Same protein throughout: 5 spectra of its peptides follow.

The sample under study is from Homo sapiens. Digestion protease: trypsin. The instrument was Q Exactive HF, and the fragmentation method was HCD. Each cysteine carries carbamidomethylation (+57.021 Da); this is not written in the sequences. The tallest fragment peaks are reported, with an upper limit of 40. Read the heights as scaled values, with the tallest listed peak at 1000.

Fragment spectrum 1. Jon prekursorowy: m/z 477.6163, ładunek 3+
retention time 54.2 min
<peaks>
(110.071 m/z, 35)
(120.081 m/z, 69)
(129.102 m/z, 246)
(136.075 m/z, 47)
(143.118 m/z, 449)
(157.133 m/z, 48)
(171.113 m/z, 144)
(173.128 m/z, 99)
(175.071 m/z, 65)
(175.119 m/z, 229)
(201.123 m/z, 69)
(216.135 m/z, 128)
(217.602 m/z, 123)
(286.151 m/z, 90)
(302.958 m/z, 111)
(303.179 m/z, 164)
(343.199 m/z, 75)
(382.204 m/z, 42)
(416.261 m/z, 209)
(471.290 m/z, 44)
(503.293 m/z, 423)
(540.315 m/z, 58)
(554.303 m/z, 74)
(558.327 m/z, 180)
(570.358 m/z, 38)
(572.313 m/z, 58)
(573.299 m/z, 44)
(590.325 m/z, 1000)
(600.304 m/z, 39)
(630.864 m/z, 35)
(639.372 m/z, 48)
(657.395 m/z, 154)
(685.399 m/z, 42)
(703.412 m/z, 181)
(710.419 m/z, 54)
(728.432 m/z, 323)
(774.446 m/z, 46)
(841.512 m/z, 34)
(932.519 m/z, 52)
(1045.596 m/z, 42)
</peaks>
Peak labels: 175.119 = y1 +R, 303.179 = y2 +Q, 416.261 = y3 +L, 503.293 = y4 +S, 590.325 = y5 +S, 703.412 = y6 +L, 774.446 = y7 +A, 932.519 = y9 +SA, 1045.596 = y10 +L, 630.864 = y12^2 +SK, 171.113 = b2 +AV, 657.395 = b7, 728.432 = b8 +A, 841.512 = b9 +L, 286.151 = y2-17, 572.313 = y5-18, 573.299 = y5-17, 685.399 = y6-18, 343.199 = y6-18^2, 639.372 = b7-18, 710.419 = b8-18, 143.118 = a2, 173.128 = int(LS-28), 175.071 = int(SS), 201.123 = int(LS), 216.135 = int(SK)
Plausible peptides:
#1 AVSKLSAALSSLQR	0.99

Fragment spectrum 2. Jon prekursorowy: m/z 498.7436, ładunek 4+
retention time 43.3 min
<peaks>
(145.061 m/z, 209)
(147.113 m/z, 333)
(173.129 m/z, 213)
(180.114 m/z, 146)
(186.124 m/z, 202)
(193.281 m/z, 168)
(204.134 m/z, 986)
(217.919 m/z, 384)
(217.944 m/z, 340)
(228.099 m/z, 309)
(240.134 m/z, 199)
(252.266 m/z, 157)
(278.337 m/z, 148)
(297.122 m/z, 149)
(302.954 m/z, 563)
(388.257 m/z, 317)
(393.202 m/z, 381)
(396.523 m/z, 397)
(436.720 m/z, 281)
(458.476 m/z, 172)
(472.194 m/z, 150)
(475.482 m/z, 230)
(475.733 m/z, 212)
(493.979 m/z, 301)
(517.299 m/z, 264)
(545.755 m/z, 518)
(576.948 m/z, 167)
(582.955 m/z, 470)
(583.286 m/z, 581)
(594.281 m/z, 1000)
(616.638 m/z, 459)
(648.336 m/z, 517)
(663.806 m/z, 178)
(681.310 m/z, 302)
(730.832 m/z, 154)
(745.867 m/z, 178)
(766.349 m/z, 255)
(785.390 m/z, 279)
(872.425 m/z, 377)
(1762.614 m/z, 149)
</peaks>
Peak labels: 147.113 = y1 +K, 204.134 = y2 +G, 388.257 = y4 +AL, 517.299 = y5 +E, 648.336 = y6 +M, 785.390 = y7 +H, 393.202 = y7^2, 872.425 = y8 +S, 436.720 = y8^2, 545.755 = y10^2 +SM, 594.281 = y11^2 +P, 396.523 = y11^3, 681.310 = y13^2 +SS, 582.955 = y17^3, 616.638 = y18^3 +T, 145.061 = b2 +GS, 186.124 = y2-18, 228.099 = b3-18, 663.806 = b14-18^2, 583.286 = y17^3 13C
Plausible peptides:
#1 GSTGSLKSSPSMSHMEALGK	0.99

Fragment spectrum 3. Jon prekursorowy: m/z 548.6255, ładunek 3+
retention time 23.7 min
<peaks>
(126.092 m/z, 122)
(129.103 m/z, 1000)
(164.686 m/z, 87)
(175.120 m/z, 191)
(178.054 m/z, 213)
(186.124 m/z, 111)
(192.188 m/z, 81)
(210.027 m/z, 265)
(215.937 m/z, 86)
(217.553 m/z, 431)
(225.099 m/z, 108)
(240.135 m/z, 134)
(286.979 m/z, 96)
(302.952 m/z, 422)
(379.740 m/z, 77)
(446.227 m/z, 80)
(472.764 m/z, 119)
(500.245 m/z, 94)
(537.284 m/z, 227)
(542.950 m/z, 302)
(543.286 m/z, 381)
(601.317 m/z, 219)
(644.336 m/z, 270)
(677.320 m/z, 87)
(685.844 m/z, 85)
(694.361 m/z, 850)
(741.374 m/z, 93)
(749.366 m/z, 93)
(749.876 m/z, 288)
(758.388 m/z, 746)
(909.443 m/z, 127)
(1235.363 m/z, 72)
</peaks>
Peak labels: 175.120 = y1 +R, 472.764 = y7^2, 537.284 = y8^2 +E, 601.317 = y9^2 +Q, 694.361 = y10^2 +W, 758.388 = y11^2 +Q, 685.844 = y10-17^2, 749.876 = y11-17^2, 240.135 = b2-17, 542.950 = prec-17^3, 543.286 = prec-17^3 13C
Plausible peptides:
#1 KQWQEVEKEQRR	0.99

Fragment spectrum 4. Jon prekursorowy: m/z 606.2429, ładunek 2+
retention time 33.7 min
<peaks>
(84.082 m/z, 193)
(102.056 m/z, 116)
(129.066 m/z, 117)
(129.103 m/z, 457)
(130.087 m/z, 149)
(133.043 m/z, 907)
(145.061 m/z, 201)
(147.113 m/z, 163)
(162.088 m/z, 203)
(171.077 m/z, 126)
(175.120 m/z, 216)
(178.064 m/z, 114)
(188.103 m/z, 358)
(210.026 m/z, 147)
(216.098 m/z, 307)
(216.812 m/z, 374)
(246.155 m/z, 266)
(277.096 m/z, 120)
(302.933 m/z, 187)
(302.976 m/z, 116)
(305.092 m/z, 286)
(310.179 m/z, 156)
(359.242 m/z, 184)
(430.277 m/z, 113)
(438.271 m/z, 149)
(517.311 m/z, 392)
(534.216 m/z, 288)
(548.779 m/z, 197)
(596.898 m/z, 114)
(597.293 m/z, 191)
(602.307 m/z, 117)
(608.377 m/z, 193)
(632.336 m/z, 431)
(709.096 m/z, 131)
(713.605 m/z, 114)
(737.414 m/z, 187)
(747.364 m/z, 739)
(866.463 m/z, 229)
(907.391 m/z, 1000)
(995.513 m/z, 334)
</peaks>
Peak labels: 175.120 = y1 +R, 246.155 = y2 +A, 359.242 = y3 +L, 430.277 = y4 +A, 517.311 = y5 +S, 632.336 = y6 +D, 747.364 = y7 +D, 907.391 = y8 +C, 534.216 = y9^2 +C, 145.061 = b2 +SG, 305.092 = b3 +C, 277.096 = a3, 133.043 = immonium C(cam)
Plausible peptides:
#1 SGCCDDSALAR	0.99

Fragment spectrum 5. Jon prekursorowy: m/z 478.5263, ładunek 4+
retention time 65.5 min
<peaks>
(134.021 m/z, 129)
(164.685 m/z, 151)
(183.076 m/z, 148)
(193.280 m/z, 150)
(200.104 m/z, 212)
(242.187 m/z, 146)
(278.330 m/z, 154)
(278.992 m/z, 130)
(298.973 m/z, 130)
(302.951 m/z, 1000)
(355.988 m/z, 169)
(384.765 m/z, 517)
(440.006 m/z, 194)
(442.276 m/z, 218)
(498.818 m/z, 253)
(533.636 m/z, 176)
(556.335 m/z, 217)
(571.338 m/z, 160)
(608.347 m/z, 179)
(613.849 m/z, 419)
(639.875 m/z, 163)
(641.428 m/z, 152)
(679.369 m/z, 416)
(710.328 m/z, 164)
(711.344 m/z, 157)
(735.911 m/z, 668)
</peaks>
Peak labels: 384.765 = y6^2, 442.276 = y7^2 +D, 498.818 = y8^2 +L, 556.335 = y9^2 +D, 613.849 = y10^2 +D, 679.369 = y11^2 +M, 735.911 = y12^2 +L, 533.636 = y13^3 +K, 571.338 = y14^3 +L, 200.104 = b2 +AQ, 183.076 = b2-17, 242.187 = int(LK)
Plausible peptides:
#1 AQLKLMDDLDKVLRPR	0.99

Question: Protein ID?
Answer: Calmodulin-regulated spectrin-associated protein 3 (CAMSAP3, Q9P1Y5).

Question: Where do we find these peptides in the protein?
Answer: GSTGSLKSSPSMSHMEALGK (372-391), AVSKLSAALSSLQR (702-715), KQWQEVEKEQRR (921-932), AQLKLMDDLDKVLRPR (986-1001), SGCCDDSALAR (1020-1030).

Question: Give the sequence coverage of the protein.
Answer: A total of 73 of 1249 residues (6%).